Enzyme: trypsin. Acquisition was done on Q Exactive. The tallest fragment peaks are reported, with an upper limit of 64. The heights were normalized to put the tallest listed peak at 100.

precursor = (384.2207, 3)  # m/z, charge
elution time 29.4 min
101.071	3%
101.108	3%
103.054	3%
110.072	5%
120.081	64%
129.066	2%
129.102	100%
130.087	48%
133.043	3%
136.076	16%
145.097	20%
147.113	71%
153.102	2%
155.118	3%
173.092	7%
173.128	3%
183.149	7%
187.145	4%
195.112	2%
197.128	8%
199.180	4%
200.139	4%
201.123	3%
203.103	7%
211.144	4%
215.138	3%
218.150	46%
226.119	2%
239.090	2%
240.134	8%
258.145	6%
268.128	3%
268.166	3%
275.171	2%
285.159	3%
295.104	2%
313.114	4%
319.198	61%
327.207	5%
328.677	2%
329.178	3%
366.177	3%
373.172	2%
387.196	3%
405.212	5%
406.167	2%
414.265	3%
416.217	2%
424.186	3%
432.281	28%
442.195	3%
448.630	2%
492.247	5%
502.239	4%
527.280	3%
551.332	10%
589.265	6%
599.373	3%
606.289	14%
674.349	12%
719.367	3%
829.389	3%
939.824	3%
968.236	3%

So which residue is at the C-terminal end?
It is lysine (K).

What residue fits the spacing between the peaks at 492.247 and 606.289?
The gap amounts to 114.042; the matching residue is asparagine (N) at residue mass 114.043.

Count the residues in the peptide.
Number of residues: 10.

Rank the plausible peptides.
#1 FKESNIITAK (prob. 99%)

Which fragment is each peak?
101.108: immonium K, 120.081: immonium F, 129.102: y1-H2O, 130.087: y1-NH3, 145.097: int TA-CO, 147.113: y1, 173.092: int TA, 187.145: int IT-CO, 197.128: int IT-H2O, 200.139: y2-H2O, 201.123: y2-NH3, 215.138: int IT, 218.150: y2, 240.134: int KE-H2O, 258.145: int KE, 319.198: y3, 405.212: b3, 414.265: y4-H2O, 432.281: y4, 492.247: b4, 589.265: b5-NH3, 606.289: b5, 719.367: b6

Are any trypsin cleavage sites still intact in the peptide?
1 left uncut: after K2.

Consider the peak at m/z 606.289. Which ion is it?
m/z 606.289 is b5: the first 5 residues (FKESN), charge 1+.

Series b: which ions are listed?
b3, b4, b5 and b6.